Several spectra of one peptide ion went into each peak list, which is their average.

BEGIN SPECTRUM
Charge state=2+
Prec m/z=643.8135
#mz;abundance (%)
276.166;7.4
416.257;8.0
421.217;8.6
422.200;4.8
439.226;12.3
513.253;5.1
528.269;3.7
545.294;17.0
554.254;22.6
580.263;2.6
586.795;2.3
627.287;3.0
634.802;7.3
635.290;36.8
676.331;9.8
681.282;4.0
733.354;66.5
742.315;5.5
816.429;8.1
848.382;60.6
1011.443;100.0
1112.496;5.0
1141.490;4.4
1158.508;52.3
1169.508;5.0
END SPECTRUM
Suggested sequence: KFYDGMEIQR
Confidence in the match: very strong
Mods: none
Chemical formula: C57H87N15O17S
Calculated monoisotopic mass: 1285.6125 Da
Assignments:
* 276.166 = b(2)
* 416.257 = y(3)
* 421.217 = b(3)-H2O
* 422.200 = b(3)-NH3
* 439.226 = b(3)
* 528.269 = y(4)-NH3
* 545.294 = y(4)
* 554.254 = b(4)
* 634.802 = prec-H2O++
* 635.290 = prec-NH3++
* 676.331 = y(5)
* 733.354 = y(6)
* 742.315 = b(6)
* 848.382 = y(7)
* 1011.443 = y(8)
* 1112.496 = b(9)
* 1141.490 = y(9)-NH3
* 1158.508 = y(9)

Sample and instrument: Origin (species): Zea mays. Fragment ions were generated by CID.